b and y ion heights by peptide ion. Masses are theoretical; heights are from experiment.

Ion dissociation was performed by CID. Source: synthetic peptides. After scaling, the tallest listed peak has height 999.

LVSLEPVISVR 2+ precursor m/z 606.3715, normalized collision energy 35
213.160 140 b2
274.187 10 y2
300.192 60 b3
361.219 100 y3
400.237 20 y7++
413.276 40 b4
474.303 30 y4
500.295 160 y9++
542.318 490 b5
549.830 30 y10++
573.372 10 y5
639.371 20 b6
670.425 999 y6
738.440 20 b7
799.467 320 y7
851.524 80 b8
912.551 100 y8
938.556 10 b9
999.583 789 y9

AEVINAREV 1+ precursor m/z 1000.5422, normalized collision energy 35
300.155 20 b3
403.230 30 y3
413.239 20 b4
474.267 50 y4
527.282 20 b5
588.310 30 y5
598.320 50 b6
701.394 120 y6
754.421 320 b7
800.462 999 y7
883.463 190 b8

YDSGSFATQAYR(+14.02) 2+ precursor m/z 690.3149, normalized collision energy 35
279.098 140 b2
352.198 250 y2
366.130 70 b3
423.151 410 b4
435.727 70 y7++
479.243 70 y8++
507.754 20 y9++
510.183 190 b5
551.294 819 y4
608.783 180 y11++
652.341 999 y5
657.251 579 b6
723.378 999 y6
728.289 260 b7
829.336 110 b8
870.447 699 y7
957.395 410 b9
1014.500 260 y9
1028.432 130 b10
1101.532 330 y10
1191.495 170 b11
1216.559 30 y11